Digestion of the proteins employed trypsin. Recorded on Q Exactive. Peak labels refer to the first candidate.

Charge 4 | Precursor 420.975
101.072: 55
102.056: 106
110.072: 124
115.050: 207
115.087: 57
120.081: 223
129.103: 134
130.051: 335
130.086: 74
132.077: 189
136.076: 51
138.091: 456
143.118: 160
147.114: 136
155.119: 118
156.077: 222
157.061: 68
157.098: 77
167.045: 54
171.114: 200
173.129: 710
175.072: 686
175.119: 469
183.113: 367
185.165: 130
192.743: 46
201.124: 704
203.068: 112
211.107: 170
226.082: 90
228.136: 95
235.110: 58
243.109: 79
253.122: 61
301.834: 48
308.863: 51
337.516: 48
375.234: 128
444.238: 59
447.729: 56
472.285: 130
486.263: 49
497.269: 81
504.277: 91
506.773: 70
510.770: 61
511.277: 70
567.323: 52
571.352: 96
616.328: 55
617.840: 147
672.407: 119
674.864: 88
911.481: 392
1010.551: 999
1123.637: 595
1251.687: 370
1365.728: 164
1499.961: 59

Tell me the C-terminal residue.
R, arginine.

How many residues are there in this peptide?
14 amino acid residues.

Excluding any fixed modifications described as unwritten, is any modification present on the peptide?
The answer is no.

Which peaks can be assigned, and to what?
y_1 = 175.119; y_3 = 375.234; y_4 = 504.277; y_7 = 911.481; y_8 = 1010.551; y_8^3 = 337.516; y_9 = 1123.637; y_10 = 1251.687; y_11 = 1365.728; b_2 = 203.068; y_4-H2O = 486.263; y_7-NH3^2 = 447.729; y_8-NH3^2 = 497.269; y_10-NH3^2 = 617.840; y_11-NH3^2 = 674.864; a_2 = 175.072; int(SL-CO) = 173.129; int(SL-H2O) = 183.113; int(SL) = 201.124; int(LN) = 228.136; int(NQ) = 243.109; Imm-Q = 101.072; Imm-E = 102.056; Imm-H = 110.072

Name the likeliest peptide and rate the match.
DSLNQLVNRHESLR (very strong)

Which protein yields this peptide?
Surfactin synthase subunit 2 (srfAB, Q04747), residues 2138 to 2151.